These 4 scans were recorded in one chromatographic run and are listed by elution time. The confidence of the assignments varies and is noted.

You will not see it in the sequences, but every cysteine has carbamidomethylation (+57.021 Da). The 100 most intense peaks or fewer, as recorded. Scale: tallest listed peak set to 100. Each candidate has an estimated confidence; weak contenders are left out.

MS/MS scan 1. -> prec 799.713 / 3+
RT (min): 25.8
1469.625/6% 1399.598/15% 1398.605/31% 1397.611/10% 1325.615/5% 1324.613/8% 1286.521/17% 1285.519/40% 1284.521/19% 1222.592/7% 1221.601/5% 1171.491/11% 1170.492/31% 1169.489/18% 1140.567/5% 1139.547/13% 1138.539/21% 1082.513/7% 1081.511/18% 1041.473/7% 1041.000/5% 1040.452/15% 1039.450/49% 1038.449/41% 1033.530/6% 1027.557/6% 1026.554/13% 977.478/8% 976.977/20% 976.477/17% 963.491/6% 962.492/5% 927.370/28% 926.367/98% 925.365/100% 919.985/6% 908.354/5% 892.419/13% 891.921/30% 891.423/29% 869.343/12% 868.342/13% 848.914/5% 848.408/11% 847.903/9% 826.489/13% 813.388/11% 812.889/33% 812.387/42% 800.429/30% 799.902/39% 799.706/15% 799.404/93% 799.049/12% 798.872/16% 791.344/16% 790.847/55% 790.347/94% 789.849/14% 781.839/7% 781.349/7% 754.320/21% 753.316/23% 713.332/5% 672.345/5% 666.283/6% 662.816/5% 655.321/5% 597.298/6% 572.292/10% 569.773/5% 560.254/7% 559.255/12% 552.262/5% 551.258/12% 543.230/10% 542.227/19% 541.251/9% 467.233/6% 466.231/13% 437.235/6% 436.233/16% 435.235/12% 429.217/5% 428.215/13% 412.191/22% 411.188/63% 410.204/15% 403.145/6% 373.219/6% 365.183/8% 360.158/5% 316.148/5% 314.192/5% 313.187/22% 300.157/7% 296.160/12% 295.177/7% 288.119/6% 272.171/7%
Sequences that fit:
1) VDTEGISAPTTWGPGSGWSHTPR with an M+1 precursor [high]
Chemical formula: C105H154N30O35
Matched intensity: 19%
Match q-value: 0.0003
Protein's organism: Myxococcus xanthus
Marked peaks: 272.171 -> y2; 373.219 -> y3; 1081.511 -> y10; 1138.539 -> y11; 569.773 -> y11++; 1324.613 -> y12; 662.816 -> y12++; 713.332 -> y13++; 812.387 -> y15++; 847.903 -> y16++; 891.423 -> y17++; 976.477 -> y19++; 1041.000 -> y20++; 316.148 -> b3; 597.298 -> b6-H2O; 812.889 -> y15++ isotope; 813.388 -> y15++ 2nd isotope; 848.408 -> y16++ isotope; 848.914 -> y16++ 2nd isotope; 891.921 -> y17++ isotope; 892.419 -> y17++ 2nd isotope; 976.977 -> y19++ isotope; 977.478 -> y19++ 2nd isotope; 1082.513 -> y10 isotope; 1139.547 -> y11 isotope; 1325.615 -> y12 isotope

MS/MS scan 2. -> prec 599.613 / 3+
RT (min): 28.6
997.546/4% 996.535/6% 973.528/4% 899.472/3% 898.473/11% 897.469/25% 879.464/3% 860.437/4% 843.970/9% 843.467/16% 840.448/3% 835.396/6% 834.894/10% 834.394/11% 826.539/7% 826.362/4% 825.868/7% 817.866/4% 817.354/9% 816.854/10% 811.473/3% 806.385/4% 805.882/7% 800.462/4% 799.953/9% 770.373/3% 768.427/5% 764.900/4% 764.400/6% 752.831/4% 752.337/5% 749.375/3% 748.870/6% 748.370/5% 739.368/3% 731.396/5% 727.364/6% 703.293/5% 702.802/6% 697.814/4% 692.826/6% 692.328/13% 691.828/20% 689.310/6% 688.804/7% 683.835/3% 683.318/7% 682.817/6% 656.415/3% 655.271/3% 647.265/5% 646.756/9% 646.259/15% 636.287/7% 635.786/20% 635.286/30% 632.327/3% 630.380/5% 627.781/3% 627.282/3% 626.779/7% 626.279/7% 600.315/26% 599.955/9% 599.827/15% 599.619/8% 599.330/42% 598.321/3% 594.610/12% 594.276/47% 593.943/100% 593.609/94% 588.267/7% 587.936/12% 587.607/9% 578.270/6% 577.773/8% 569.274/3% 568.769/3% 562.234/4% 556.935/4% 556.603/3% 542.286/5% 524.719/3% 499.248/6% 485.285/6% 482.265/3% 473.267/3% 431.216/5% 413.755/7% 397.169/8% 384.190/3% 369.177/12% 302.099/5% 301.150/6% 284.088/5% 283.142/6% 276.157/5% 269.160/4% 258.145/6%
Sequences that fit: no reliable match

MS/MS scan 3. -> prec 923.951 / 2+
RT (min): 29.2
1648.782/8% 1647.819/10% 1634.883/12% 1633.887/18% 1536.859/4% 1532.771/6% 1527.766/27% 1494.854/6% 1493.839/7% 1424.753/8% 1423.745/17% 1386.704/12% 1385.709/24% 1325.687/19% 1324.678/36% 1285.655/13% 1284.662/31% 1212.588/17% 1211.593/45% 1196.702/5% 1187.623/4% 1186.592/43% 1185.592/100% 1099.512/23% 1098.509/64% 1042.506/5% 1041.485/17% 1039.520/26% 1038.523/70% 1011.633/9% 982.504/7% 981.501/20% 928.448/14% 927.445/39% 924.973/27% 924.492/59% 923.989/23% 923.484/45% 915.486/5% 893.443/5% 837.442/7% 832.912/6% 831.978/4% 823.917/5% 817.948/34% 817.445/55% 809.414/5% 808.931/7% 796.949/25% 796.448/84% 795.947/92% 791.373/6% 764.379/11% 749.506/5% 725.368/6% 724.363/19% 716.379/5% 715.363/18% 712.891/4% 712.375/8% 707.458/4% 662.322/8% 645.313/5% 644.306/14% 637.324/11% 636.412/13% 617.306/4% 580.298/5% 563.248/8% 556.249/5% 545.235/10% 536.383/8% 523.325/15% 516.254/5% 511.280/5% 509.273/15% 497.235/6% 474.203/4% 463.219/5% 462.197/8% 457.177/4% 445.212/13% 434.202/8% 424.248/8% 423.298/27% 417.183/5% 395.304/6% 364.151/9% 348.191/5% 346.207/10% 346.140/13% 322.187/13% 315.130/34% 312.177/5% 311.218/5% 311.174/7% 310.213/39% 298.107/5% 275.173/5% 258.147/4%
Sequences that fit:
1) AQDFTVFGGSLSGAYAQK [high]
Chemical formula: C83H123N21O27
Matched intensity: 34%
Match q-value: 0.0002
Protein's organism: Myxococcus xanthus
Termini: one end was not made by the enzyme
Marked peaks: 275.173 -> y2; 346.207 -> y3; 509.273 -> y4; 637.324 -> y6; 724.363 -> y7; 837.442 -> y8; 981.501 -> y10; 1038.523 -> y11; 1185.592 -> y12; 1284.662 -> y13; 1385.709 -> y14; 1532.771 -> y15; 1647.819 -> y16; 315.130 -> b3; 462.197 -> b4; 563.248 -> b5; 662.322 -> b6; 258.147 -> y2-NH3; 298.107 -> b3-NH3; 545.235 -> b5-H2O; 644.306 -> b6-H2O; 791.373 -> b7-H2O; 434.202 -> a4; 346.140 -> int DFT-H2O; 348.191 -> int FTV; 364.151 -> int DFT; 463.219 -> int DFTV; 645.313 -> b6-H2O isotope; 725.368 -> y7 isotope; 982.504 -> y10 isotope; 1039.520 -> y11 isotope; 1186.592 -> y12 isotope; 1285.655 -> y13 isotope; 1386.704 -> y14 isotope

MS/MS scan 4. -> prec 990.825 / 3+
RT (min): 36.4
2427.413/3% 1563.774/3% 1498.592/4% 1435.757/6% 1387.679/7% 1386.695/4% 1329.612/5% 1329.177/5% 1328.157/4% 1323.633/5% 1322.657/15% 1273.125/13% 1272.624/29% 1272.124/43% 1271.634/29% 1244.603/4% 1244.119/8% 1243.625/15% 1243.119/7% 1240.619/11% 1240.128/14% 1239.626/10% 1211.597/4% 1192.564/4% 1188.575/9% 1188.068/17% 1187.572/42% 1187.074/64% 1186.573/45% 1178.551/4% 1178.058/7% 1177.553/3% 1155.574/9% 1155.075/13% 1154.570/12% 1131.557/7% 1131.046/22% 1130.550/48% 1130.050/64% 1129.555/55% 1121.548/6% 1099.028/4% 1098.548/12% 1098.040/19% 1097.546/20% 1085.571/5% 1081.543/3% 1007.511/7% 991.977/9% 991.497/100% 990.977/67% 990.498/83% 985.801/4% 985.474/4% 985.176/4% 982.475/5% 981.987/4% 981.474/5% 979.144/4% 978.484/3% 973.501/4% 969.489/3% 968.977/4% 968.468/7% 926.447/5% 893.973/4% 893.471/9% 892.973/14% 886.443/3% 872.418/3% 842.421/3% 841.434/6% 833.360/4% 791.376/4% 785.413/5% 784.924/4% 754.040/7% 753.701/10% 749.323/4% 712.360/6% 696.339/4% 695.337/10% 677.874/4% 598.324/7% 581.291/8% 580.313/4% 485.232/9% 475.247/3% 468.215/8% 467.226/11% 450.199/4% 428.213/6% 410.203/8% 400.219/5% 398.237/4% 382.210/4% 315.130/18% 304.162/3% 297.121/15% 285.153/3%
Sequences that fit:
1) EANLGINPM(+15.99)NDGEMIRLPFPPLTEER with an M+1 precursor [fairly high]
Chemical formula: C128H205N35O42S2
Matched intensity: 56%
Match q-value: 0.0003
Protein's organism: Myxococcus xanthus
Marked peaks: 304.162 -> y2; 841.434 -> y7; 1085.571 -> y9; 677.874 -> y11++; 892.973 -> y15++; 1007.511 -> y17++; 1129.555 -> y19++; 1186.573 -> y20++; 1243.119 -> y21++; 1271.634 -> y22++; 1328.157 -> y23++; 315.130 -> b3; 428.213 -> b4; 485.232 -> b5; 598.324 -> b6; 712.360 -> b7; 1097.546 -> y19-CH4SO++; 1154.570 -> y20-CH4SO++; 1177.553 -> y20-H2O++; 1178.058 -> y20-NH3++; 1239.626 -> y22-CH4SO++; 297.121 -> b3-H2O; 410.203 -> b4-H2O; 467.226 -> b5-H2O; 468.215 -> b5-NH3; 580.313 -> b6-H2O; 581.291 -> b6-NH3; 695.337 -> b7-NH3; 1178.551 -> b12-CH4SO; 400.219 -> a4; 382.210 -> int GINP; 696.339 -> b7-NH3 isotope; 893.471 -> y15++ isotope; 893.973 -> y15++ 2nd isotope; 1098.040 -> y19-CH4SO++ isotope; 1098.548 -> y19-CH4SO++ 2nd isotope; 1130.050 -> y19++ isotope; 1130.550 -> y19++ 2nd isotope; 1131.046 -> y19++ 3rd isotope; 1155.075 -> y20-CH4SO++ isotope; 1155.574 -> y20-CH4SO++ 2nd isotope; 1187.074 -> y20++ isotope; 1187.572 -> y20++ 2nd isotope; 1188.068 -> y20++ 3rd isotope; 1240.128 -> y22-CH4SO++ isotope; 1240.619 -> y22-CH4SO++ 2nd isotope; 1243.625 -> y21++ isotope; 1244.119 -> y21++ 2nd isotope

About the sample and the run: Sample from Myxococcus xanthus DK 1622. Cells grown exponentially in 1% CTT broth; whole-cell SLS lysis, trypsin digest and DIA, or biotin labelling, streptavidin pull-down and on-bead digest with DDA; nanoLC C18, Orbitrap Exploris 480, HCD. Sample details: strain: DK1622 background; material: cells. Digestion was done with trypsin. Instrument used: Orbitrap Exploris 480. Fragmentation used: HCD.